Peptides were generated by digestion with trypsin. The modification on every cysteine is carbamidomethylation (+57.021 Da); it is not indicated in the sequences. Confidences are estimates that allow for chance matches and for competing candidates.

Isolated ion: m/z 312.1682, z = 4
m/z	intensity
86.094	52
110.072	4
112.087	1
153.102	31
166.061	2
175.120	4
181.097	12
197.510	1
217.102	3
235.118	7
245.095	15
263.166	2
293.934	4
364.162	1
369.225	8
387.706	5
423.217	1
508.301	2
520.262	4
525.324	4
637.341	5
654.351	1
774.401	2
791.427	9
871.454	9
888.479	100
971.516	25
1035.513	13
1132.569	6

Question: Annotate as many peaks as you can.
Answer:
y1 +R	175.120
y3 +PP	369.225
y4 +R	525.324
y4++	263.166
y6 +HE	791.427
y7 +P	888.479
y8 +M(+15.99)	1035.513
y9 +P	1132.569
y4-NH3	508.301
y5-NH3	637.341
y6-NH3	774.401
y6-NH3++	387.706
y7-NH3	871.454
y8-CH4SO	971.516
int PM(+15.99)-CO	217.102
int PH	235.118
int PM(+15.99)	245.095
int PHE	364.162
int PHER	520.262
immonium L/I	86.094
immonium H	110.072
immonium R-NH3	112.087

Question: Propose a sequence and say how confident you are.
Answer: LPM(+15.99)PHERPPR 0.99

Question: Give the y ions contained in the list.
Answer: y1, y3, y4, y6, y7, y8 and y9.